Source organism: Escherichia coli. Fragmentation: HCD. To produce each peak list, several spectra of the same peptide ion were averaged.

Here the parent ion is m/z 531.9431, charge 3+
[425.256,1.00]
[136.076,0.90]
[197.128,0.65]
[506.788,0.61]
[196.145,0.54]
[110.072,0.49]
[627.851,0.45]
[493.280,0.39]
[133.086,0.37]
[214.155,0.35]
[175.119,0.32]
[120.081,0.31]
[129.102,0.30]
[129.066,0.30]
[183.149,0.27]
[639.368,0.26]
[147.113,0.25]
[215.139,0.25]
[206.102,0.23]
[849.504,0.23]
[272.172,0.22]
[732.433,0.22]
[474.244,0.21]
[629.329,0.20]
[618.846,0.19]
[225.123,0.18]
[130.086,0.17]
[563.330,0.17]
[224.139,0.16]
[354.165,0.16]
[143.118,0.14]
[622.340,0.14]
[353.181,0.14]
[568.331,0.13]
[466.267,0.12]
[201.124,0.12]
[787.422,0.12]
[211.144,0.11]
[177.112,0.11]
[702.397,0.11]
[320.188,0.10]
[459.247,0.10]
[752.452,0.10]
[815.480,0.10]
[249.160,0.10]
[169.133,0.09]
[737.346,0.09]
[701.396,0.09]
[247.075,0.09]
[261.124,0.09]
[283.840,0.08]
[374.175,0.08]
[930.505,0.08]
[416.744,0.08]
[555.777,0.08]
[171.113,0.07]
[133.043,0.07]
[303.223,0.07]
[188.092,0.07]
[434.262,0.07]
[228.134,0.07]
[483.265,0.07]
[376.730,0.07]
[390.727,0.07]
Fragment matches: 129.066 = int(AG) | 136.076 = imm Y | 175.119 = y1 | 183.149 = int(PI-CO) | 211.144 = int(PI) | 214.155 = a2 | 224.139 = b2-H2O | 225.123 = b2-NH3 | 261.124 = int(YP) | 272.172 = y2 | 320.188 = y6-H3PO4^2+ | 353.181 = b3-H2O | 354.165 = b3-NH3 | 376.730 = y7-H3PO4^2+ | 425.256 = y8-H3PO4^2+ | 466.267 = b4-H2O | 474.244 = y8^2+ | 506.788 = y9-H3PO4^2+ | 555.777 = y9^2+ | 563.330 = y10-H3PO4^2+ | 568.331 = y5-H3PO4 | 627.851 = y11-H3PO4^2+ | 629.329 = b5-H2O | 639.368 = y6-H3PO4 | 737.346 = y6 | 752.452 = y7-H3PO4 | 849.504 = y8-H3PO4
Proposed sequence: QIEIYPIAGT[Phospho]RPR
Posterior probability: 0.99
Next best: none
Modifications: phosphorylation on T10
Elemental formula: C68H113N20O22P
Monoisotopic mass: 1592.8076 Da
Matched intensity: 52%
Bonds covered: 5 of 12